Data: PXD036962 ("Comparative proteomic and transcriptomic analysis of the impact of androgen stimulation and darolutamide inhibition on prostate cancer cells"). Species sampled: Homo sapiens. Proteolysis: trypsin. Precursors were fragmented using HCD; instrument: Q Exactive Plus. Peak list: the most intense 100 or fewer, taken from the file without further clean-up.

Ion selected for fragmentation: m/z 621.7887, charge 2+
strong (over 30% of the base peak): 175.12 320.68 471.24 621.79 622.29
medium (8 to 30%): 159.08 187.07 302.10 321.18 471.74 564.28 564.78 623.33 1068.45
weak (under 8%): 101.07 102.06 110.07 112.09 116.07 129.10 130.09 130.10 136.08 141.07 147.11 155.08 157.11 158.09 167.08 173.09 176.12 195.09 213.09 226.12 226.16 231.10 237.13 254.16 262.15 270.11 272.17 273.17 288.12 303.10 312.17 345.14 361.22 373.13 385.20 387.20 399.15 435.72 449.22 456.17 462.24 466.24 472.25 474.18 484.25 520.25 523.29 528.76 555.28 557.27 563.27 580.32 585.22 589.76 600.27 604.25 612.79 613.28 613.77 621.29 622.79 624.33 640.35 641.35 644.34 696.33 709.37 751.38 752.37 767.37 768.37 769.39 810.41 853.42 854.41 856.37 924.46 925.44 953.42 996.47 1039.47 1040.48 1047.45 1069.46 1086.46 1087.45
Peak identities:
102.06 imm. E
112.09 imm. R-NH3
155.08 internal AT-H2O
157.11 y1-H2O
158.09 y1-NH3
159.08 a2
173.09 internal AT
175.12 y1
176.12 y1 M+1
187.07 b2
213.09 internal PD
231.10 internal TE
254.16 internal PR
270.11 internal DAT-H2O
288.12 internal DAT
302.10 b3
303.10 b3 M+1
312.17 y5-NH3^2+
320.68 y5^2+
321.18 y5^2+ M+1
373.13 b4
385.20 y6^2+
387.20 y3
435.72 y7^2+
456.17 b5-H2O
462.24 y8-H2O^2+
466.24 internal PRPD
471.24 y8^2+
471.74 y8^2+ M+1
472.25 y8^2+ M+2
474.18 b5
484.25 internal TEPR
520.25 y9-NH3^2+
528.76 y9^2+
564.28 y10^2+
564.78 y10^2+ M+1
585.22 b6-H2O
612.79 precursor-H2O^2+
613.28 precursor-NH3^2+
613.77 precursor-NH3^2+ M+1
621.79 precursor^2+
622.29 precursor^2+ M+1
622.79 precursor^2+ M+2
640.35 y5
641.35 y5 M+1
751.38 y6-H2O
752.37 y6-NH3
769.39 y6
853.42 y7-NH3
856.37 b8
924.46 y8-NH3
953.42 b9
1039.47 y9-NH3
1040.48 y9-NH3 M+1
1068.45 b10
1069.46 b10 M+1
Suggested sequence: DADATEPRPDR
Match confidence: 0.99
Mods: none
Theoretical neutral mass: 1241.5636 Da
Protein match: Somatostatin receptor type 5 (SSTR5, P35346)
Organism: Homo sapiens